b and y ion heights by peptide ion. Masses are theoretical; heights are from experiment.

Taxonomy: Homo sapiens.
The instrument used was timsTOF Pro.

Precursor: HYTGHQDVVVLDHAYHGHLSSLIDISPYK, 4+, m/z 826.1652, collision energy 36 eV
(301.130 46%) b2
(420.175 39%) b7^2+
(459.199 47%) b4
(469.709 30%) b8^2+
(519.244 41%) b9^2+
(596.258 31%) b5
(607.345 24%) y5
(625.320 8%) b11^2+
(682.833 47%) b12^2+
(722.372 28%) y6
(724.316 26%) b6
(751.363 100%) b13^2+
(835.456 33%) y7
(948.540 29%) y8
(965.453 45%) b17^2+
(1027.010 48%) y18^2+
(1033.983 27%) b18^2+
(1035.572 22%) y9
(1037.480 27%) b9
(1083.553 59%) y19^2+
(1122.604 13%) y10
(1136.548 35%) b10
(1232.155 52%) y22^2+
(1234.099 38%) b22^2+
(1235.688 20%) y11
(1249.632 34%) b11
(1289.669 44%) y23^2+

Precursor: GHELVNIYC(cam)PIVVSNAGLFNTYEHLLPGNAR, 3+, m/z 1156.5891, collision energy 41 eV
(514.273 95%) y5
(536.283 91%) b5
(627.357 100%) y6
(650.326 36%) b6
(763.410 85%) b7
(877.500 70%) y8
(1086.504 17%) b9
(1086.563 66%) y20^2+
(1353.179 64%) y24^2+

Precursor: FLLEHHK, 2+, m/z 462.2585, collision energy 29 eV
(261.160 44%) b2
(284.172 58%) y2
(421.231 48%) y3
(550.273 36%) y4
(663.357 100%) y5
(776.441 54%) y6

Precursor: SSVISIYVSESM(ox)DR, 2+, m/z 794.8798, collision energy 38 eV
(524.213 31%) y4
(587.340 46%) b6
(653.256 20%) y5
(740.288 100%) y6
(839.356 27%) y7
(1002.420 74%) y8
(1115.504 39%) y9
(1202.536 48%) y10
(1315.620 27%) y11

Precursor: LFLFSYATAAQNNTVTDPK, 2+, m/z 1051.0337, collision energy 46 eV
(261.160 100%) b2
(359.193 46%) y3
(374.244 75%) b3
(460.240 52%) y4
(521.312 24%) b4
(608.344 57%) b5
(771.408 16%) b6
(774.399 33%) y7
(842.445 40%) b7
(888.442 22%) y8
(1016.501 20%) y9
(1087.538 63%) y10
(1158.575 29%) y11
(1259.623 21%) y12
(1330.660 32%) y13

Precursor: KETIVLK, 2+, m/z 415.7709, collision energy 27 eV
(258.145 60%) b2
(260.197 49%) y2
(359.193 59%) b3
(359.265 100%) y3
(472.277 74%) b4
(472.349 48%) y4
(571.345 36%) b5
(573.397 92%) y5
(684.429 49%) b6
(702.440 36%) y6

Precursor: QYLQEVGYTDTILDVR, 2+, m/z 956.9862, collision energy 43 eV
(274.187 57%) y2
(389.214 67%) y3
(405.213 6%) b3
(502.298 42%) y4
(533.272 66%) b4
(615.382 59%) y5
(662.314 59%) b5
(716.430 38%) y6
(761.383 49%) b6
(818.404 72%) b7
(831.457 38%) y7
(932.505 54%) y8
(1095.568 48%) y9
(1152.589 100%) y10
(1251.658 14%) y11
(1380.701 15%) y12
(1508.759 23%) y13
(1524.758 38%) b13
(1621.843 21%) y14

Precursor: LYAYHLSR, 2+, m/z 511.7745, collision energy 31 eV
(277.155 30%) b2
(375.235 52%) y3
(512.294 98%) y4
(675.357 91%) y5
(746.394 100%) y6
(909.458 57%) y7

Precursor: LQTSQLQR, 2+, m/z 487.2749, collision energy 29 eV
(416.262 10%) y3
(544.320 24%) y4
(558.288 21%) b5
(631.352 35%) y5
(732.400 100%) y6
(860.458 16%) y7

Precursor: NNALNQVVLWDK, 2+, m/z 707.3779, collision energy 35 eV
(229.093 41%) b2
(262.140 44%) y2
(300.130 41%) b3
(413.214 46%) b4
(448.219 100%) y3
(527.257 41%) b5
(561.303 49%) y4
(660.372 54%) y5
(759.440 68%) y6
(853.453 44%) b8
(887.499 46%) y7
(966.537 41%) b9
(1001.541 62%) y8
(1114.625 76%) y9
(1152.616 34%) b10
(1185.663 24%) y10

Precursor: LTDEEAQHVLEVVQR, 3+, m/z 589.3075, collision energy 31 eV
(490.288 15%) y8^2+
(554.317 61%) y9^2+
(630.357 55%) y5
(654.357 60%) y11^2+
(718.878 43%) y12^2+
(732.372 58%) b13^2+
(743.441 100%) y6
(776.392 44%) y13^2+
(826.916 61%) y14^2+
(842.509 37%) y7
(979.568 41%) y8
(1107.627 11%) y9